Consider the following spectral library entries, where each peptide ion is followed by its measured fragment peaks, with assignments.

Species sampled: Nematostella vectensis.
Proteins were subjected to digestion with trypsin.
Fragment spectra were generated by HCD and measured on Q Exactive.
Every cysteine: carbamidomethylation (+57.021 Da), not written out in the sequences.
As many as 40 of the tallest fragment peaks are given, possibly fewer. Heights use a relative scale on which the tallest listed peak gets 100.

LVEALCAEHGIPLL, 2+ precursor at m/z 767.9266
110.0721 15 imm H
120.0813 32
129.1029 23
136.0762 18
147.1132 8
175.1199 12
183.1499 82 int IP-28
185.1657 48 a2
186.1245 28
197.1302 9
201.1240 11 int VE-28
211.1448 100 int IP
213.1604 33 b2
214.1198 11
227.1033 8
229.1192 13 int VE
243.1350 8
245.1868 17 y2
258.1452 12
286.1413 20
326.1689 9
342.2028 10 b3
342.2397 79 y3
413.2393 13 b4
439.2585 9
668.2812 13
739.3361 8
781.3744 11
852.3970 8
981.4533 20
1009.5212 9 y9
1023.4901 8 b9
1039.4500 10
1080.5178 37 b10
1122.6138 9 y10
1165.6123 17 a11
1193.6079 68 b11
1319.6674 11
1322.6813 11 y12
1323.6604 9
Probability correct: 99%

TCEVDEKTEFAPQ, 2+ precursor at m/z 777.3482
115.0874 4
119.0822 8
129.1024 3
130.0506 5 y1-17
133.0437 9 imm C(cam)
147.0769 20 y1
169.0977 3 int AP
171.0770 9
201.1063 3
227.1034 5 y2-17
229.1013 4
232.0757 8
234.0912 3 a2
242.1140 5
244.1300 100 y2
262.0865 17 b2
280.0972 18
290.0807 3 int CE
315.1675 6 y3
329.1573 4
351.1340 3
391.1297 10 b3
487.6962 3
490.2025 4 b4
490.7174 4
525.2801 3
536.2207 5
577.3010 8
579.2285 6
814.3531 5
821.3734 3
883.3768 3
974.3800 10
1064.4918 3 y9
1174.4812 3
1202.4757 7
1245.5186 4
1273.5161 13
1292.5703 3
1310.5576 8 b11
Probability correct: 99%

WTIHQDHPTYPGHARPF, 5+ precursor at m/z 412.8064
143.1184 6
159.0922 41 imm W
170.0606 100
171.1132 10 int PT-28
176.1081 6
181.0975 8 int PT-18
187.1448 49 int TI-28
189.0878 13
199.1081 7 int PT
215.1394 6 int TI
217.0820 8
221.1290 9
226.1561 6
237.1237 14
240.1353 6
263.1389 9 y2
266.1251 6 int HQ
276.1023 13
278.1554 7
299.1815 7
314.1727 23 y5(2+)
344.1616 7
381.1538 8 int HQD
381.5308 26 y10(3+)
391.2098 47 y7(2+)
419.2420 7 y3
437.2041 11
463.2697 7
472.7425 11 y8(2+)
490.2793 34 y4
518.2133 7 int HQDH
549.3280 7
553.9365 8 y14(3+)
571.7925 8 y10(2+)
577.3031 14
627.3387 8 y5
678.3524 15
684.3608 11 y6
764.3383 7 b6-17
781.4122 28 y7
Probability correct: 99%

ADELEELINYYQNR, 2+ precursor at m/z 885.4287
129.1030 22
133.0435 19
136.0763 45 imm Y
159.0773 13 a2
159.0923 14
175.1198 18 y1
183.1502 11
187.0722 49 b2
188.0714 26
197.1290 10
201.1242 11
205.0988 15
211.1452 11
215.1401 14 int EL-28
229.1203 17
229.1557 42
243.1345 29 int EL
245.0768 21 int DE
259.0932 12 int EE
289.1630 12 y2
306.1463 13
316.1148 72 b3
324.1023 11
328.1885 14
358.1619 14 int DEL
372.1798 16 int ELE
417.2219 25 y3
429.1953 17 b4
540.2372 14 b5-18
558.2435 16 b5
580.2859 40 y4
687.2828 21 b6
743.3489 31 y5
800.3773 20 b7
857.3936 100 y6
970.4781 81 y7
1083.5614 46 y8
1212.6075 48 y9
1341.6497 38 y10
1454.7297 10 y11
Probability correct: 99%